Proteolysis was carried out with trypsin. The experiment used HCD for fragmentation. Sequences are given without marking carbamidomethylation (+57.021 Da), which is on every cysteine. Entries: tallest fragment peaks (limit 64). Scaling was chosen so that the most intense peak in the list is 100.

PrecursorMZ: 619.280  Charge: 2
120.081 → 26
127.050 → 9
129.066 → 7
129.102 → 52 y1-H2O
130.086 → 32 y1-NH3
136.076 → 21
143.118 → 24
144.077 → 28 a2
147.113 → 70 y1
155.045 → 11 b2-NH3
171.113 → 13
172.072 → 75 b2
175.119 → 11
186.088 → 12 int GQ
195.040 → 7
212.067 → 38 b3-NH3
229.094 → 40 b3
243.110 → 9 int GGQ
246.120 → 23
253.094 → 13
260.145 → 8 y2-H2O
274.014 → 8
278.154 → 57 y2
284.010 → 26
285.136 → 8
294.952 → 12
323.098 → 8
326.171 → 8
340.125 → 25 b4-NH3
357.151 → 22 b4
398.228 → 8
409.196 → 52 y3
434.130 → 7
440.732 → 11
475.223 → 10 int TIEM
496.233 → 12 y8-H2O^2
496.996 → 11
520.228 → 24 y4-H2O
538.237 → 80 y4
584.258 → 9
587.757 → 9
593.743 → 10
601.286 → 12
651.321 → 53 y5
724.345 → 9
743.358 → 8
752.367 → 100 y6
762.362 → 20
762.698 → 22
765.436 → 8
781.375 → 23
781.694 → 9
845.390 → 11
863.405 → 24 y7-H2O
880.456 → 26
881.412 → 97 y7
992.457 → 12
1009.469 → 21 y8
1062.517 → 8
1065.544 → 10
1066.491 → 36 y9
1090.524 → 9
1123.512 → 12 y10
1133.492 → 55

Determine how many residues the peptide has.
Peptide length = 11 residues.

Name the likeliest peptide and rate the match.
NGGQETIEMMK
Confidence in the match: good, 90%

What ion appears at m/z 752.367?
It is y6 at m/z 752.367: the last 6 residues (TIEMMK), charge 1+.

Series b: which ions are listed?
b2, b3 and b4.

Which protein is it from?
Desmocollin-3 (DSC3, Q14574), residues 773 to 783.

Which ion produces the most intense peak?
That peak, m/z 752.367, is y6: the last 6 residues (TIEMMK), charge 1+.